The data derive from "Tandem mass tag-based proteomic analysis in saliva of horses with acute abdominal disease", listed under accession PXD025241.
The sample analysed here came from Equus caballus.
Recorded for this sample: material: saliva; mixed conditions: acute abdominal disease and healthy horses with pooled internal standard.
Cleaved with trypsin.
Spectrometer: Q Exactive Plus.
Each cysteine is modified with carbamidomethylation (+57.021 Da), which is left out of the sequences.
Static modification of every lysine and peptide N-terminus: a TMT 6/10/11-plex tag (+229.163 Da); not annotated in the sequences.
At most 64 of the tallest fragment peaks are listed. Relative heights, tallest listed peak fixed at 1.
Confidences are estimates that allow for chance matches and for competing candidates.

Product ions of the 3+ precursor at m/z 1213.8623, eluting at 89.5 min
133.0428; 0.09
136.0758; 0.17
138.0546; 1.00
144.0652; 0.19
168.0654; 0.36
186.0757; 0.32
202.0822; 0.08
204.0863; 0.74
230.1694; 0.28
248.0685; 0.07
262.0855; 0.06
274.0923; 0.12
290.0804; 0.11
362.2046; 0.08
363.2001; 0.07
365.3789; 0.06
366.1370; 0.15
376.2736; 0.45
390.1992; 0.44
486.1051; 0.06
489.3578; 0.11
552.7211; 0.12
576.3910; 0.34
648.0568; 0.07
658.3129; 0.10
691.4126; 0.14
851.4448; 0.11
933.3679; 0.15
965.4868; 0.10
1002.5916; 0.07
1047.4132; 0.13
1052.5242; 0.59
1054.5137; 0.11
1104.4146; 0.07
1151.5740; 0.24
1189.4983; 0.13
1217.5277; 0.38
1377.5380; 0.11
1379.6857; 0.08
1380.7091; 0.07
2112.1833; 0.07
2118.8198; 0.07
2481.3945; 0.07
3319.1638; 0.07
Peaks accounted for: imm. C(cam) (133.0428), imm. Y (136.0758), internal NS (202.0822), cleaved tag (230.1694), internal SC (248.0685), internal CT (262.0855), internal CE (290.0804), a1 (362.2046), y1 (376.2736), b1 (390.1992), y2 (489.3578), y3 (576.3910), b4 (658.3129), y4 (691.4126), y5 (851.4448), b6 (933.3679), y6 (965.4868), b7 (1047.4132), y7 (1052.5242), y8 (1151.5740), b9 (1217.5277), b10 (1377.5380), y10 (1379.6857)
Shortlist:
* CPGNCDNGLCTNSCEYEDLVSNCDSLK (90%)
Modified residues: only the fixed ones
Formula: C139[13C]8H233N39[15N]2O56S5
Calculated mass: 3638.5457 Da
Precursor error: +5.3 ppm
Matched intensity: 52%
Protein: Cysteine-rich secretory protein 3 (CRISP3, O19010)
Protein positions: 194-220
Species: Equus caballus
Neutral mass: 3638.565 Da